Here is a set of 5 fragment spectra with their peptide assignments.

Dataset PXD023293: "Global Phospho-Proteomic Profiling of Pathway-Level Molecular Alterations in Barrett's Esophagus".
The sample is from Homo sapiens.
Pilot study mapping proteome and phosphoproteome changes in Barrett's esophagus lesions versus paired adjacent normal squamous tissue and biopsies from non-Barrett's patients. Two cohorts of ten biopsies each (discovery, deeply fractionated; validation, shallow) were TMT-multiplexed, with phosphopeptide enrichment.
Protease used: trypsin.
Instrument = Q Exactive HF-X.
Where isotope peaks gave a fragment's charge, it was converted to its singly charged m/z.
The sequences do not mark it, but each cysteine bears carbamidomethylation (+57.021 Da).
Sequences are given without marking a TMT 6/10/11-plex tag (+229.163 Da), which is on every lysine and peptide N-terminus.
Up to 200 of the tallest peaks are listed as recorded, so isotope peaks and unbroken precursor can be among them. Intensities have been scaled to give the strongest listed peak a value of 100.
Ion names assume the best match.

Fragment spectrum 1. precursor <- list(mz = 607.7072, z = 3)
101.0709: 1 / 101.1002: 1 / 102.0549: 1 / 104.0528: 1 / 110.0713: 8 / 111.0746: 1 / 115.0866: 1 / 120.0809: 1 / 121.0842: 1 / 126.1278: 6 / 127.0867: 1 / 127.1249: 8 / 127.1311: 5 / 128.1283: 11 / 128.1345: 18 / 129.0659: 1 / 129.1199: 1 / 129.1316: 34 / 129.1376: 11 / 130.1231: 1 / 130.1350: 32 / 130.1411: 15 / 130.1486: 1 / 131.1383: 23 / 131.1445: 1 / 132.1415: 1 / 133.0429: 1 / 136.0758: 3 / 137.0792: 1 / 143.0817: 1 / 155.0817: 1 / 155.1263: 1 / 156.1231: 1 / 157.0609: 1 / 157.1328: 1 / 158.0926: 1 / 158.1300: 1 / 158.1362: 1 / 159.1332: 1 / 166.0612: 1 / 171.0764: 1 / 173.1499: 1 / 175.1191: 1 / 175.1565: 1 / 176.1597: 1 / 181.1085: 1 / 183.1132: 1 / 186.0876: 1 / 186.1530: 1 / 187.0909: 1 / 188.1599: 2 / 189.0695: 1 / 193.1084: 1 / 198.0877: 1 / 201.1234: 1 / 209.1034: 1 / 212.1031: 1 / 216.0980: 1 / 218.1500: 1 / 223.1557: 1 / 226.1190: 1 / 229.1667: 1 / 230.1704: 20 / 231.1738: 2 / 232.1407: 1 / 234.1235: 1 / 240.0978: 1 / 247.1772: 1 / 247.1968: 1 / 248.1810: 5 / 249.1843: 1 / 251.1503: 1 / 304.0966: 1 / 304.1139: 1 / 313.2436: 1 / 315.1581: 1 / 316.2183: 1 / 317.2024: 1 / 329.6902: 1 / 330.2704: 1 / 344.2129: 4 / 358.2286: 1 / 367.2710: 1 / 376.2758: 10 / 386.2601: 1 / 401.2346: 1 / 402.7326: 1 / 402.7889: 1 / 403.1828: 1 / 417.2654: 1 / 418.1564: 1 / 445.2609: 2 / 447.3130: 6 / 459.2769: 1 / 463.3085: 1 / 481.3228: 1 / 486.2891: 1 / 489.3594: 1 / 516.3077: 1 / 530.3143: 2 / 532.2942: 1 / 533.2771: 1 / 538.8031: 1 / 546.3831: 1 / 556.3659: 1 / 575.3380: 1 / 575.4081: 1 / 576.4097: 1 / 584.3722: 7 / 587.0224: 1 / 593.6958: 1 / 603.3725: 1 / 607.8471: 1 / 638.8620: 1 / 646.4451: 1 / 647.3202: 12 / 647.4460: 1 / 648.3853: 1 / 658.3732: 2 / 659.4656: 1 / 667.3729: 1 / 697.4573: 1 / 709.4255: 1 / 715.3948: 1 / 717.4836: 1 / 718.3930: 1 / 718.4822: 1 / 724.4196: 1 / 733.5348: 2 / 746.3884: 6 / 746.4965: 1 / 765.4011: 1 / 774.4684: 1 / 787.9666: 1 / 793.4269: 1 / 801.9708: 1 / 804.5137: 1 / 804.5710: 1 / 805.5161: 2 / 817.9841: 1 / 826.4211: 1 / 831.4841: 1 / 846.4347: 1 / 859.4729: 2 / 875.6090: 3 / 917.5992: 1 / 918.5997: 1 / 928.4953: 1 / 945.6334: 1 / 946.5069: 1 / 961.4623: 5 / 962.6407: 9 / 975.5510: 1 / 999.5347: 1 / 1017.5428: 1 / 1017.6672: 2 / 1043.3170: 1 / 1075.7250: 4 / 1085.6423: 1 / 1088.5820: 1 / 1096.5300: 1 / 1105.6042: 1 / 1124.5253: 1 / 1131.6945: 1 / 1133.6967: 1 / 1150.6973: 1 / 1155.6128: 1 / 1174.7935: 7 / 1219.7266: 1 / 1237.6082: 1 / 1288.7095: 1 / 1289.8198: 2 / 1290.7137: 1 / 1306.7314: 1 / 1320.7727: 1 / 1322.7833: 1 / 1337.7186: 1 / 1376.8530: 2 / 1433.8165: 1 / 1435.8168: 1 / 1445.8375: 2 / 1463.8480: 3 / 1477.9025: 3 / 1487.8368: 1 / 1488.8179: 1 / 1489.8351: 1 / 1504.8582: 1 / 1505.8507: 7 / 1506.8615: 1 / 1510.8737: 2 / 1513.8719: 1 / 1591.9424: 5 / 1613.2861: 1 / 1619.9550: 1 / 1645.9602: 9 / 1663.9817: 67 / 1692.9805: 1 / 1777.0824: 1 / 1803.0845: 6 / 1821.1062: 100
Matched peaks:
376.2758 y1 +K
733.5348 y2 +K
367.2710 y2^2
804.5710 y3 +A
402.7889 y3^2
875.6090 y4 +A
962.6407 y5 +S
1075.7250 y6 +I
1174.7935 y7 +V
1289.8198 y8 +D
1376.8530 y9 +S
1477.9025 y10 +T
344.2129 b1 +N
445.2609 b2 +T
532.2942 b3 +S
647.3202 b4 +D
746.3884 b5 +V
859.4729 b6 +I
946.5069 b7 +S
1017.5428 b8 +A
1088.5820 b9 +A
1445.8375 b10 +K
928.4953 b7-H2O
999.5347 b8-H2O
316.2183 a1
417.2654 a2
718.3930 a5
1821.1062 p
304.1139 internal TSD
403.1828 internal TSDV
230.1704 whole tag
126.1278 tag reporter
127.1249 tag reporter
127.1311 tag reporter
128.1283 tag reporter
128.1345 tag reporter
129.1316 tag reporter
129.1376 tag reporter
130.1350 tag reporter
130.1411 tag reporter
130.1486 tag reporter
131.1383 tag reporter
131.1445 tag reporter
132.1415 tag reporter+i
231.1738 whole tag+i
Likeliest peptide: NTSDVISAAKK - very high, 99%
Calculated monoisotopic mass: 1820.0976 Da | Protein: Catenin alpha-1 (CTNNA1, P35221) | Position in protein: 738-748 | Neutral mass: 1820.100 Da

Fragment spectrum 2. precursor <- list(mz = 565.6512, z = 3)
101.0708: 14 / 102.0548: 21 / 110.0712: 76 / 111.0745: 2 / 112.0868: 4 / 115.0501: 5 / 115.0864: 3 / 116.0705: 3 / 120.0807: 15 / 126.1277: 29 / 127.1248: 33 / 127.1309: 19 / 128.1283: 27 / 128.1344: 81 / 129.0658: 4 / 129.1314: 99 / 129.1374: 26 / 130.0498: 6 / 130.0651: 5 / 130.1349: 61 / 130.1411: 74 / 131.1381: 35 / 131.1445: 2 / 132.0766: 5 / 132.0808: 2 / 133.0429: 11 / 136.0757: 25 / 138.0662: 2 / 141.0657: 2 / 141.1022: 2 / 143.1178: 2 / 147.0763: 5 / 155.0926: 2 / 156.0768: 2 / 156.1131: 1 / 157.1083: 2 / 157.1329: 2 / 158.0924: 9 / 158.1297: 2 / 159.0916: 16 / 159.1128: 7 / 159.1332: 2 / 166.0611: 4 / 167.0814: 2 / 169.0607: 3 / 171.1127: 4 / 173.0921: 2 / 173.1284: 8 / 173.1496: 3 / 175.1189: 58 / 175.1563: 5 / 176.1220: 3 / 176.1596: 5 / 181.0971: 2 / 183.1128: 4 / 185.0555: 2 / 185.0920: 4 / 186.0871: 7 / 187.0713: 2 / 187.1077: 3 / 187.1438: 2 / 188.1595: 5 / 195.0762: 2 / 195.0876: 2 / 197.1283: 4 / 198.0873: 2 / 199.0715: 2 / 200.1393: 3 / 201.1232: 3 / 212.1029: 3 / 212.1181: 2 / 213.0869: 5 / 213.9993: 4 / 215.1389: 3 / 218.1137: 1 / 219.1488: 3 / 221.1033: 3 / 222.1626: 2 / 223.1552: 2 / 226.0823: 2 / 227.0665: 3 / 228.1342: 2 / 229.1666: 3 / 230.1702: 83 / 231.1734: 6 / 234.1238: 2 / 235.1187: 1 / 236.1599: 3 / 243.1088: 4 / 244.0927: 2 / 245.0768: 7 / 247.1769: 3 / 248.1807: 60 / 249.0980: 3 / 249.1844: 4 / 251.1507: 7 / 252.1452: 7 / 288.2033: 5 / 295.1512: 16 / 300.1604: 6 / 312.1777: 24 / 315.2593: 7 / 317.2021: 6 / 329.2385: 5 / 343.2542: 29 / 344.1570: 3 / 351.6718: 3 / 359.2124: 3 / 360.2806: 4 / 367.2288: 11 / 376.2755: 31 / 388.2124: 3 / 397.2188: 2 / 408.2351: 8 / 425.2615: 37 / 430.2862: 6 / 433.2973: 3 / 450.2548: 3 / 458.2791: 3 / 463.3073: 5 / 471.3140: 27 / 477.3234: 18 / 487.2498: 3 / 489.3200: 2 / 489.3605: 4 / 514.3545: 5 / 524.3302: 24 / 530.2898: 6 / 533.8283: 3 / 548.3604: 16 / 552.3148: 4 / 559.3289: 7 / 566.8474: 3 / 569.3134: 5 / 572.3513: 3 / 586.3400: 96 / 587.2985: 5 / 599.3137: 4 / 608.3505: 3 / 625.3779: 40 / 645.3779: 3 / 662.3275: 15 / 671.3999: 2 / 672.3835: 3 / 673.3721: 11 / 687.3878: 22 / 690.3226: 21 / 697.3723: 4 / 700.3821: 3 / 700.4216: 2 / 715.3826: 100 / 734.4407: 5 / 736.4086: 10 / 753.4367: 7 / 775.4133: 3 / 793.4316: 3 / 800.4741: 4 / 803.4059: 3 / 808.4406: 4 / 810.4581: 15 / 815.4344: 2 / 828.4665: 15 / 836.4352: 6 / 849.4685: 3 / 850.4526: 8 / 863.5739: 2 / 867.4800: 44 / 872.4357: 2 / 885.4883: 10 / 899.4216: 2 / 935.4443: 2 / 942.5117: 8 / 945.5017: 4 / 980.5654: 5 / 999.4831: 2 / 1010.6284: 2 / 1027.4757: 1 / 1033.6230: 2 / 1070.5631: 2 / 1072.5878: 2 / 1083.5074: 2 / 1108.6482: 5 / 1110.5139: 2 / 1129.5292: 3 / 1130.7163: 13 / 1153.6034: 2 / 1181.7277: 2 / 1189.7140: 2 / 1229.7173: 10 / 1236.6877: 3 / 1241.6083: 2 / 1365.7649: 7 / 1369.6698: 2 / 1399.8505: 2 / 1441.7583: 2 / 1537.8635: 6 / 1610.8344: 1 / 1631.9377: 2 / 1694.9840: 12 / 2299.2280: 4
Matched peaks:
175.1189 y1 +R
312.1777 y2 +H
425.2615 y3 +L
524.3302 y4 +V
625.3779 y5 +T
753.4367 y6 +Q
810.4581 y7 +G
867.4800 y8 +G
980.5654 y9 +L
343.2542 b1 +L
471.3140 b2 +Q
586.3400 b3 +D
715.3826 b4 +E
828.4665 b5 +L
885.4883 b6 +G
942.5117 b7 +G
1070.5631 b8 +Q
157.1083 y1-H2O
158.0924 y1-NH3
295.1512 y2-NH3
408.2351 y3-NH3
608.3505 y5-NH3
736.4086 y6-NH3
793.4316 y7-NH3
397.2188 y7-NH3^2
849.4685 y8-H2O
850.4526 y8-NH3
569.3134 b3-NH3
697.3723 b4-H2O
1153.6034 b9-H2O
1365.7649 b11-H2O
315.2593 a1
687.3878 a4
800.4741 a5
115.0501 internal GG
143.1178 internal LG-CO
171.1127 internal LG
173.1284 internal TV-CO
183.1128 internal TV-H2O
186.0871 internal GQ
201.1232 internal TV
223.1552 internal LH-CO
227.0665 internal DE-H2O
228.1342 internal LGG
243.1088 internal GGQ
244.0927 internal QD
245.0768 internal DE
251.1507 internal LH
344.1570 internal GGQT
101.0708 Q immonium
102.0548 E immonium
110.0712 H immonium
112.0868 R-NH3 immonium
230.1702 whole tag
126.1277 tag reporter
127.1248 tag reporter
127.1309 tag reporter
128.1283 tag reporter
128.1344 tag reporter
129.1314 tag reporter
129.1374 tag reporter
130.1349 tag reporter
130.1411 tag reporter
131.1381 tag reporter
131.1445 tag reporter
111.0745 H immonium+i
176.1220 y1+i
231.1734 whole tag+i
Likeliest peptide: LQDELGGQTVLHR - very high, 99%
Calculated monoisotopic mass: 1693.9314 Da | Protein: Villin-like protein (VILL, O15195) | Position in protein: 83-95 | Neutral mass: 1693.932 Da

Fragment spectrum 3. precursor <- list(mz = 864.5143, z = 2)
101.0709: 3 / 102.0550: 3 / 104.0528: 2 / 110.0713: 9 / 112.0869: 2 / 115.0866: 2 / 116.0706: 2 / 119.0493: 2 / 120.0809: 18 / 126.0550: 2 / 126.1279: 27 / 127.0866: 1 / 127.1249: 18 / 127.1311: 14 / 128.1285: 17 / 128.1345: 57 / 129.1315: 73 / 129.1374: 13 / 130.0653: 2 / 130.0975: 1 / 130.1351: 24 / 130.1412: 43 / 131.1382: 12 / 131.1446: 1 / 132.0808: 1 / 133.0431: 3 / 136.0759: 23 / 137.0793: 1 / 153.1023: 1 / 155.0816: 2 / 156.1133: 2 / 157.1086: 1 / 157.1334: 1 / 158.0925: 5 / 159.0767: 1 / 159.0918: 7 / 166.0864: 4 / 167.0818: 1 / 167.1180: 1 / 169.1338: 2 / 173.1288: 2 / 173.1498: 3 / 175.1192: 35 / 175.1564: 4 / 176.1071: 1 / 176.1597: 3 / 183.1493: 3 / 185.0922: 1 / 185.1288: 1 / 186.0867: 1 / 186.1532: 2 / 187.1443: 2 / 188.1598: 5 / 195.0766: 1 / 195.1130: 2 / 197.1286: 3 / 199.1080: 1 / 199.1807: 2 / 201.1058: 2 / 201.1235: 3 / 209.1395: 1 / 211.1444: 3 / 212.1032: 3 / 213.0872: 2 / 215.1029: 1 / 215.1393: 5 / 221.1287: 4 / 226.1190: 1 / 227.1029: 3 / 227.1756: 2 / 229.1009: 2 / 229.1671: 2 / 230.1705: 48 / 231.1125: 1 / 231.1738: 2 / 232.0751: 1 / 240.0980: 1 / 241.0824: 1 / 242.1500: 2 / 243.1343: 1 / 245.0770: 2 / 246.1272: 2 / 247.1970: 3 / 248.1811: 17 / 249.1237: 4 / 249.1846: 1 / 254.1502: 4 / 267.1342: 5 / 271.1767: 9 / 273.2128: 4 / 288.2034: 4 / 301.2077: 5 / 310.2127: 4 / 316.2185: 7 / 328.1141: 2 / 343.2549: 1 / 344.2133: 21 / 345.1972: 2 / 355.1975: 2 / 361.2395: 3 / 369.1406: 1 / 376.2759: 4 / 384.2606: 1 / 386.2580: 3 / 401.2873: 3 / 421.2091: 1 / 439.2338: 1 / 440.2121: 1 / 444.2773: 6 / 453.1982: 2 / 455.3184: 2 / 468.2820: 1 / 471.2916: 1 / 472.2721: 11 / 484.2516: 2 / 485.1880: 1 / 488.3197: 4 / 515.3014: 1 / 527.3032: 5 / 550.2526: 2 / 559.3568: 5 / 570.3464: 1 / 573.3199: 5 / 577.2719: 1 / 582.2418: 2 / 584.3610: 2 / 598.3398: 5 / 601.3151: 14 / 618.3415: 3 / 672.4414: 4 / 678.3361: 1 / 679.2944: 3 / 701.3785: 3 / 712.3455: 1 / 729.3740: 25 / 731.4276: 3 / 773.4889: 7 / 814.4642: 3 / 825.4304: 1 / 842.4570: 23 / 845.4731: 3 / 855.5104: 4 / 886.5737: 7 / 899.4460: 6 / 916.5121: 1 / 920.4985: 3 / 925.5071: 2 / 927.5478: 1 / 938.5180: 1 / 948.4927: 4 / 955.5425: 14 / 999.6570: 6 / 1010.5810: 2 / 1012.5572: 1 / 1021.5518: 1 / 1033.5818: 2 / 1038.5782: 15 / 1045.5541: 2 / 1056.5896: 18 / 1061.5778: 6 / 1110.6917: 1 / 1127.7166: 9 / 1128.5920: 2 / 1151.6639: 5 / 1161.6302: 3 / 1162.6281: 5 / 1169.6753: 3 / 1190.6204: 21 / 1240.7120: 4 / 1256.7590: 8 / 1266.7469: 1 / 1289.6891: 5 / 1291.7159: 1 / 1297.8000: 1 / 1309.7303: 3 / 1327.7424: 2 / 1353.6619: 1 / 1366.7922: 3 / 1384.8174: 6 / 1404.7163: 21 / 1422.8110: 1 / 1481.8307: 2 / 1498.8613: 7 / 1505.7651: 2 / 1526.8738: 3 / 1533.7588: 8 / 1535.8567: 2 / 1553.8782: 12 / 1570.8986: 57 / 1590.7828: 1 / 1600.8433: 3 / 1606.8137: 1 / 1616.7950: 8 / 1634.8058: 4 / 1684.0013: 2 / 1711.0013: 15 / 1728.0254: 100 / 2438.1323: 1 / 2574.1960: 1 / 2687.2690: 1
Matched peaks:
175.1192 y1 +R
288.2034 y2 +L
401.2873 y3 +I
488.3197 y4 +S
559.3568 y5 +A
672.4414 y6 +L
773.4889 y7 +T
886.5737 y8 +L
999.6570 y9 +L
1127.7166 y10 +Q
1256.7590 y11 +E
1384.8174 y12 +Q
344.2133 b1 +N
472.2721 b2 +Q
601.3151 b3 +E
729.3740 b4 +Q
842.4570 b5 +L
955.5425 b6 +L
1056.5896 b7 +T
1169.6753 b8 +L
1240.7120 b9 +A
1327.7424 b10 +S
157.1086 y1-H2O
158.0925 y1-NH3
271.1767 y2-NH3
384.2606 y3-NH3
471.2916 y4-NH3
1110.6917 y10-NH3
712.3455 b4-NH3
825.4304 b5-NH3
938.5180 b6-NH3
1038.5782 b7-H2O
1151.6639 b8-H2O
1309.7303 b10-H2O
1422.8110 b11-H2O
316.2185 a1
444.2773 a2
573.3199 a3
701.3785 a4
814.4642 a5
927.5478 a6
855.5104 p-H2O^2
1728.0254 p
101.0709 Q immonium
102.0550 E immonium
112.0869 R-NH3 immonium
230.1705 whole tag
126.1279 tag reporter
127.1249 tag reporter
127.1311 tag reporter
128.1285 tag reporter
128.1345 tag reporter
129.1315 tag reporter
129.1374 tag reporter
130.1351 tag reporter
130.1412 tag reporter
131.1382 tag reporter
131.1446 tag reporter
231.1738 whole tag+i
Likeliest peptide: NQEQLLTLASILR - very high, 99%
Calculated monoisotopic mass: 1727.0144 Da | Protein: Heme-binding protein 2 (HEBP2, Q9Y5Z4) | Position in protein: 151-163 | Neutral mass: 1727.014 Da

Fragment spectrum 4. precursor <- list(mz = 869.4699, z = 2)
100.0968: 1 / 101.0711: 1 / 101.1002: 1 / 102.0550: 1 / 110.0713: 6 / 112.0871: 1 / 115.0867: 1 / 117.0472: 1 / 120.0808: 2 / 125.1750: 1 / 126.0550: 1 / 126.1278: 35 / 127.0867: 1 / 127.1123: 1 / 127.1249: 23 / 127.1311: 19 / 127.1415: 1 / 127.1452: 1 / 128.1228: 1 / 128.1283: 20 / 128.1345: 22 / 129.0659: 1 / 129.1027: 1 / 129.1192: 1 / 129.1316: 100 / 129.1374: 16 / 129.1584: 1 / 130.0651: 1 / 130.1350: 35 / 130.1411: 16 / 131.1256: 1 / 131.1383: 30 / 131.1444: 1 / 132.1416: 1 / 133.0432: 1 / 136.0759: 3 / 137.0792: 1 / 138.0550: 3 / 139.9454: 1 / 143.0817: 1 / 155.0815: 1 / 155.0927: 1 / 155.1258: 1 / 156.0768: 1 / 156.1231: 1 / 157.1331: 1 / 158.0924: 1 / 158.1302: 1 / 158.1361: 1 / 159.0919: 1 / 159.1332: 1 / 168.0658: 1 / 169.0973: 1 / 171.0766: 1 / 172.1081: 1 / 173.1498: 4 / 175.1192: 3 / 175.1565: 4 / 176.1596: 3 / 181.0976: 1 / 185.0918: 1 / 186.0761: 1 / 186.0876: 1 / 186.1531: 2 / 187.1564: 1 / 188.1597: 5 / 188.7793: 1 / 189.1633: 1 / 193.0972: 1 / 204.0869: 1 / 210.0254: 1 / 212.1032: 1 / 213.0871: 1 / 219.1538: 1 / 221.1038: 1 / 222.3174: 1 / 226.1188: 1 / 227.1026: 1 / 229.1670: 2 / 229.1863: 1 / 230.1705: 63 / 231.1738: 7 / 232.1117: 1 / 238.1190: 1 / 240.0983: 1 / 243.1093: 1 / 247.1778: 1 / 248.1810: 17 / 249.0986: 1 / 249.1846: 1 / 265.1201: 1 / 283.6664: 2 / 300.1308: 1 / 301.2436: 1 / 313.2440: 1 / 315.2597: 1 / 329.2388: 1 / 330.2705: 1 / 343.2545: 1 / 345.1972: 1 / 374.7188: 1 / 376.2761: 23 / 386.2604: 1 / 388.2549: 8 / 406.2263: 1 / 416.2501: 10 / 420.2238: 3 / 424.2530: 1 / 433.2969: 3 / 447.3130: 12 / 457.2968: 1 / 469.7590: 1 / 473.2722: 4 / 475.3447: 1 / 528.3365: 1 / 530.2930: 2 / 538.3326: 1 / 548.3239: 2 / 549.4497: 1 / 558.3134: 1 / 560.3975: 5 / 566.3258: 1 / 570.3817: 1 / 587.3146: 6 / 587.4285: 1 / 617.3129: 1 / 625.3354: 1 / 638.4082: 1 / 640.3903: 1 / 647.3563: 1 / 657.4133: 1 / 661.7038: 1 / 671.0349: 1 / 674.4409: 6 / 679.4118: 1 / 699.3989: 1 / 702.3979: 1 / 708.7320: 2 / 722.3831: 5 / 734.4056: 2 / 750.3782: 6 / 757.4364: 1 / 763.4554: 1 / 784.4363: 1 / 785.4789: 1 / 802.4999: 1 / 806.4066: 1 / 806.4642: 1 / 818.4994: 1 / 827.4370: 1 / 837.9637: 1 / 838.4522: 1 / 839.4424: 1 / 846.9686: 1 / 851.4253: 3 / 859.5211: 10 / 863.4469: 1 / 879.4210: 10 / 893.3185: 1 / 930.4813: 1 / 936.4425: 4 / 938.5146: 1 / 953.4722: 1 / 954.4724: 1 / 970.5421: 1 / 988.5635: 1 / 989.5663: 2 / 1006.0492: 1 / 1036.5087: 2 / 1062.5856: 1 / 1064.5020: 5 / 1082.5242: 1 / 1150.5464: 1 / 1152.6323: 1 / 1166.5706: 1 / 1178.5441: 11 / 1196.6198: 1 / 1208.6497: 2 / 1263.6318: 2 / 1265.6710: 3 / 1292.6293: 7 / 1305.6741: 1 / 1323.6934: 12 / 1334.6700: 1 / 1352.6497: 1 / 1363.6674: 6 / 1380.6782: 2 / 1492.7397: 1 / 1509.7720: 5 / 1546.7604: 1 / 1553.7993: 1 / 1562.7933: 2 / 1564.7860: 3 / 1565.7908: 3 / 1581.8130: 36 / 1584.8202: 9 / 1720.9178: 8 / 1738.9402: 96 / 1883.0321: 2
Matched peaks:
376.2761 y1 +K
447.3130 y2 +A
560.3975 y3 +L
674.4409 y4 +N
802.4999 y5 +Q
859.5211 y6 +G
988.5635 y7 +E
1208.6497 y9 +GY
1265.6710 y10 +G
416.2501 b1 +W
473.2722 b2 +G
530.2930 b3 +G
587.3146 b4 +G
750.3782 b5 +Y
879.4210 b6 +E
936.4425 b7 +G
1064.5020 b8 +Q
1178.5441 b9 +N
657.4133 y4-NH3
785.4789 y5-NH3
1305.6741 y11-NH3
388.2549 a1
722.3831 a5
851.4253 a6
1036.5087 a8
1150.5464 a9
300.1308 internal GQN
101.0711 Q immonium
102.0550 E immonium
136.0759 Y immonium
159.0919 W immonium
230.1705 whole tag
126.1278 tag reporter
127.1249 tag reporter
127.1311 tag reporter
128.1228 tag reporter
128.1283 tag reporter
128.1345 tag reporter
129.1316 tag reporter
129.1374 tag reporter
130.1350 tag reporter
130.1411 tag reporter
131.1383 tag reporter
131.1444 tag reporter
132.1416 tag reporter+i
137.0792 Y immonium+i
231.1738 whole tag+i
Likeliest peptide: WGGGYEGQNLAK - very high, 99%
Calculated monoisotopic mass: 1736.9252 Da | Protein: Diacylglycerol kinase alpha (DGKA, P23743) | Position in protein: 473-484 | Neutral mass: 1736.925 Da

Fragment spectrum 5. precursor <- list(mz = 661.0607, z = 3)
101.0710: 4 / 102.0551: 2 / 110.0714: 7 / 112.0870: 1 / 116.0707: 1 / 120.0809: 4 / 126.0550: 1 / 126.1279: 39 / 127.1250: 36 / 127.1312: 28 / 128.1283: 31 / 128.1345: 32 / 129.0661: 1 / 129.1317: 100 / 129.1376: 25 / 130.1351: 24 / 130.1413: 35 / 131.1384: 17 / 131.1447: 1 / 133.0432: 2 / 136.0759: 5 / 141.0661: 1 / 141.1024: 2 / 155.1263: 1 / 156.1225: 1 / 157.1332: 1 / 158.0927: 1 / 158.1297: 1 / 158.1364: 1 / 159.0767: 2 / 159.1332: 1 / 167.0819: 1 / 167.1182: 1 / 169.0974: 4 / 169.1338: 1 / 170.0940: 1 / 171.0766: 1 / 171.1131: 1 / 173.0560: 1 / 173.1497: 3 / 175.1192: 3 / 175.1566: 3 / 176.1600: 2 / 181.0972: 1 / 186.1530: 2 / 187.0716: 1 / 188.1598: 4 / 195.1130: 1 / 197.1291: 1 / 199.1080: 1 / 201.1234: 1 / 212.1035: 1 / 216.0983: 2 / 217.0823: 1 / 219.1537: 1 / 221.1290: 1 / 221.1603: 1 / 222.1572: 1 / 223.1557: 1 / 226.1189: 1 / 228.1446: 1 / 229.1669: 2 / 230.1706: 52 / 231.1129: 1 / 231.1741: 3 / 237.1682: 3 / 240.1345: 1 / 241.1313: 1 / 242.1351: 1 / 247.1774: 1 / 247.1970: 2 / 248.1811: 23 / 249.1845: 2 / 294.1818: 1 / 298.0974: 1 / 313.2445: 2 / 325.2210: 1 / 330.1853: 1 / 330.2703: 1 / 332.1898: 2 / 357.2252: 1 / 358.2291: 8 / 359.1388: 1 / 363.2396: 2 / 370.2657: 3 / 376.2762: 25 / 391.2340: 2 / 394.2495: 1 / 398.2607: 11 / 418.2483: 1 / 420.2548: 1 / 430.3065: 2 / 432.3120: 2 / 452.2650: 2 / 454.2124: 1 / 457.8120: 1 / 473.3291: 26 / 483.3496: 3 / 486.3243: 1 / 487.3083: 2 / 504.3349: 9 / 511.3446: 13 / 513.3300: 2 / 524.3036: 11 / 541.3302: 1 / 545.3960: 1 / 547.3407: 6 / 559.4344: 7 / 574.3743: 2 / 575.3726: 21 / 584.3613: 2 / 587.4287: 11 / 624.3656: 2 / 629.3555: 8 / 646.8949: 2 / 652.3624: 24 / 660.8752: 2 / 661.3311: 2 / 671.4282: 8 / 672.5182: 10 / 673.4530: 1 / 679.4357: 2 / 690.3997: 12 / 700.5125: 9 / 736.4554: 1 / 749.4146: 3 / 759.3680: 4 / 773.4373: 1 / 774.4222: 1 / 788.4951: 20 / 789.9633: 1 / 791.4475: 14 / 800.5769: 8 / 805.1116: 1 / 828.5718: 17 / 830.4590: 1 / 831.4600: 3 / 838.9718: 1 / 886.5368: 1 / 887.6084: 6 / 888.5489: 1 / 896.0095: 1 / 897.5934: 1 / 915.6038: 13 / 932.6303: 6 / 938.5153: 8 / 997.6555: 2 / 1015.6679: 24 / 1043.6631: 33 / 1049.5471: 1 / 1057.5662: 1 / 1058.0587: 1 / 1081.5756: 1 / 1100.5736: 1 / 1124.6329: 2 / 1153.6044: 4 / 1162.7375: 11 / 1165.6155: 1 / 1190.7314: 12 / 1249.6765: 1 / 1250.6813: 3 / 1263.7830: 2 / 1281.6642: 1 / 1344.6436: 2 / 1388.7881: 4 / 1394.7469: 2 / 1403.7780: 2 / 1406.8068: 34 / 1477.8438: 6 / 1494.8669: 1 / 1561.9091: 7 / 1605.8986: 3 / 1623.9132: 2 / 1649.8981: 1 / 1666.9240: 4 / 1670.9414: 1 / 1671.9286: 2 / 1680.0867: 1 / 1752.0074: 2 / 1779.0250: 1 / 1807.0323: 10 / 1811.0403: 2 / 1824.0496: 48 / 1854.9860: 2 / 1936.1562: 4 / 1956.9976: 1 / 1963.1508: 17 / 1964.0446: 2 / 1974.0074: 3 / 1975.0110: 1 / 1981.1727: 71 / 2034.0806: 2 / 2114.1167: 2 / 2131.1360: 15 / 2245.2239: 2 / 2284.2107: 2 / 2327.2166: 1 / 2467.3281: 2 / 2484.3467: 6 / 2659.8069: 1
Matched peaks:
376.2762 y1 +K
504.3349 y2 +Q
575.3726 y3 +A
690.3997 y4 +D
791.4475 y5 +T
938.5153 y6 +F
1153.6044 y8 +SQ
1281.6642 y9 +Q
1394.7469 y10 +I
587.4287 b1 +K
700.5125 b2 +I
828.5718 b3 +Q
915.6038 b4 +S
1043.6631 b5 +Q
1190.7314 b6 +F
1406.8068 b8 +TD
1477.8438 b9 +A
1605.8986 b10 +Q
486.3243 y2-H2O
487.3083 y2-NH3
773.4373 y5-H2O
774.4222 y5-NH3
1049.5471 y7-NH3
897.5934 b4-H2O
513.3300 b5-H2O^2
1388.7881 b8-H2O
559.4344 a1
672.5182 a2
800.5769 a3
887.6084 a4
1015.6679 a5
1162.7375 a6
1981.1727 p
101.0710 Q immonium
120.0809 F immonium
230.1706 whole tag
126.1279 tag reporter
127.1250 tag reporter
127.1312 tag reporter
128.1283 tag reporter
128.1345 tag reporter
129.1317 tag reporter
129.1376 tag reporter
130.1351 tag reporter
130.1413 tag reporter
131.1384 tag reporter
131.1447 tag reporter
231.1741 whole tag+i
Likeliest peptide: KIQSQFTDAQK - very high, 99%
Calculated monoisotopic mass: 1980.1613 Da | Protein: Desmoplakin (DSP, P15924) | Position in protein: 607-617 | Neutral mass: 1980.160 Da